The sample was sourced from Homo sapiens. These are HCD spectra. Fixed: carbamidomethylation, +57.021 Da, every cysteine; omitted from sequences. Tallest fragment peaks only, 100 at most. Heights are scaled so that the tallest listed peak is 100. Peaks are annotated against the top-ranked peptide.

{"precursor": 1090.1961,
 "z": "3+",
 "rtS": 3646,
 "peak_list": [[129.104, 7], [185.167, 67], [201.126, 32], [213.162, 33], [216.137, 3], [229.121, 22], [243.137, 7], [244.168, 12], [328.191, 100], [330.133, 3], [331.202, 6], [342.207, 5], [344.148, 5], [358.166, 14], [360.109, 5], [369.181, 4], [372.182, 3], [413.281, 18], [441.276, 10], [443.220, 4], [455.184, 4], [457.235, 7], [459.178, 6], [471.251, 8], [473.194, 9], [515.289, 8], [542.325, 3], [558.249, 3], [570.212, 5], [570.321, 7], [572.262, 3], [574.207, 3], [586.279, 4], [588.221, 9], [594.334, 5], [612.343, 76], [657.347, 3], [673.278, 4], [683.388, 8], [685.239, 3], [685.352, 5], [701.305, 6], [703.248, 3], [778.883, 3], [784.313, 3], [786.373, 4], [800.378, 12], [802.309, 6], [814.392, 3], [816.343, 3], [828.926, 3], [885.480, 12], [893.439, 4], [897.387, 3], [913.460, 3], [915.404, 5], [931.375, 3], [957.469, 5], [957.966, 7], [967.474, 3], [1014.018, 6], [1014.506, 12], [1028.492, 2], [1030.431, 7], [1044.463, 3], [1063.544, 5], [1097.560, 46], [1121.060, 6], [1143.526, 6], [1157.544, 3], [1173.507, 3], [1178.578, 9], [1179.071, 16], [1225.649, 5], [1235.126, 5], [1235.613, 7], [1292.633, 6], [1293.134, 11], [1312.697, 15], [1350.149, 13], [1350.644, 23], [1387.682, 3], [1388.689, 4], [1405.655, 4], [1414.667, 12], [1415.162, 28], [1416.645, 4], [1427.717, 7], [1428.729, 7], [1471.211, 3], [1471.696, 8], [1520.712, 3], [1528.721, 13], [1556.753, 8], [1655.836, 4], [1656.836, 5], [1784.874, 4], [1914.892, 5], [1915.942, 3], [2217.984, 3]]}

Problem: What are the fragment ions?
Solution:
244.168: y2 +PK
331.202: y3 +S
515.289: y5 +PS
612.343: y6 +P
683.388: y7 +A
885.480: y9 +TT
1097.560: y11 +PD
1225.649: y12 +K
1312.697: y13 +S
1427.717: y14 +D
1556.753: y15 +E
778.883: y15²⁺
1655.836: y16 +V
1784.874: y17 +E
957.469: y18²⁺ +E
1014.018: y19²⁺ +I
1063.544: y20²⁺ +V
1121.060: y21²⁺ +D
1178.578: y22²⁺ +D
1235.126: y23²⁺ +L
1292.633: y24²⁺ +D
1350.149: y25²⁺ +D
1414.667: y26²⁺ +E
1471.211: y27²⁺ +I
1528.721: y28²⁺ +D
213.162: b2 +VI
328.191: b3 +D
441.276: b4 +I
570.321: b5 +E
685.352: b6 +D
800.378: b7 +D
913.460: b8 +L
1028.492: b9 +D
1143.526: b10 +D
129.104: y1-H2O
594.334: y6-H2O
1405.655: y26-H2O²⁺
185.167: a2
413.281: a4
542.325: a5
201.126: int ID-CO
216.137: int SK
229.121: int ID
243.137: int IE
330.133: int DDV
342.207: int IDI
344.148: int DDL
358.166: int DIE
360.109: int EDD
369.181: int PPSS
372.182: int IEE
443.220: int LDDV
457.235: int DVIE
459.178: int DDLD
471.251: int IDIE
473.194: int DIED
957.966: y18²⁺ 13C
1179.071: y22²⁺ 13C
1293.134: y24²⁺ 13C
1350.644: y25²⁺ 13C
1415.162: y26²⁺ 13C
1428.729: y14 13C
1656.836: y16 13C

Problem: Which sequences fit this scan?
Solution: VIDIEDDLDDVIEEVEDSKPDTTAPPSSPK
Chance of being right: 0.99

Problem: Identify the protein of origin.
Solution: Calnexin (CANX, P27824), residues 28 to 57.